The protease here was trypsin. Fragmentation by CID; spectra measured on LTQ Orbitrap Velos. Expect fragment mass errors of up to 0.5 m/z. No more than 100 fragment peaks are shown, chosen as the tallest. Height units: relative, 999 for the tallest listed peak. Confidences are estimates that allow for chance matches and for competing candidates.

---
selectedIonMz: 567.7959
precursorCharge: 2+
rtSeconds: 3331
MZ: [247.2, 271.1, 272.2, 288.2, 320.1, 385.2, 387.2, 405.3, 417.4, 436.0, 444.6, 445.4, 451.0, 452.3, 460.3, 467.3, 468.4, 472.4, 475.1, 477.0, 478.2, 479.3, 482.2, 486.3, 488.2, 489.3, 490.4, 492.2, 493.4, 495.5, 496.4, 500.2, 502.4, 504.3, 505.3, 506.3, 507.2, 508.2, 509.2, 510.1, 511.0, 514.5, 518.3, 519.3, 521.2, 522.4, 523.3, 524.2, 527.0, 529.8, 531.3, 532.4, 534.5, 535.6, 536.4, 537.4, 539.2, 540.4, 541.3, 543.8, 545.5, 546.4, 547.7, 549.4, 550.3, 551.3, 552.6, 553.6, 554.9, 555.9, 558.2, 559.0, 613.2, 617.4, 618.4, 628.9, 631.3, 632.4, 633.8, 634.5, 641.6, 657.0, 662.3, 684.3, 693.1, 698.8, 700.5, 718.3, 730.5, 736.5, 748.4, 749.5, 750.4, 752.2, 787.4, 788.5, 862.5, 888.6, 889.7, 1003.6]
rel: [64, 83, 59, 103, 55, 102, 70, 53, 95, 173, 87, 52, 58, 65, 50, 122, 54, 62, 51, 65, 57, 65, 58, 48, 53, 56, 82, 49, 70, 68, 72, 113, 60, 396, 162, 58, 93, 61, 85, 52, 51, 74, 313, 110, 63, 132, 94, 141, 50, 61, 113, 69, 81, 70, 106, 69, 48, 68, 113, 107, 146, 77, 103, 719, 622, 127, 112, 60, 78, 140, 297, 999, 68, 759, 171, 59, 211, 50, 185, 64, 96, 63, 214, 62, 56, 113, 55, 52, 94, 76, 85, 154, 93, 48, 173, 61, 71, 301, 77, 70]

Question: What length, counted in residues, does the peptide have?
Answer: 10 residues long.

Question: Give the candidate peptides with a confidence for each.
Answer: MDTGILSEIR
Match confidence: confident

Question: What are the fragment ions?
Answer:
mz,ion
247.2,b2
288.2,y2
320.1,a3
387.2,b4-H2O
405.3,b4
417.4,y3
486.3,y4-H2O
500.2,b5-H2O
504.3,y4
505.3,y4+i
518.3,b5
519.3,b5+i
559.0,precursor-H2O^2
613.2,b6-H2O
617.4,y5
618.4,y5+i
631.3,b6
632.4,b6+i
718.3,b7
730.5,y6
787.4,y7
788.5,y7+i
888.6,y8
889.7,y8+i
1003.6,y9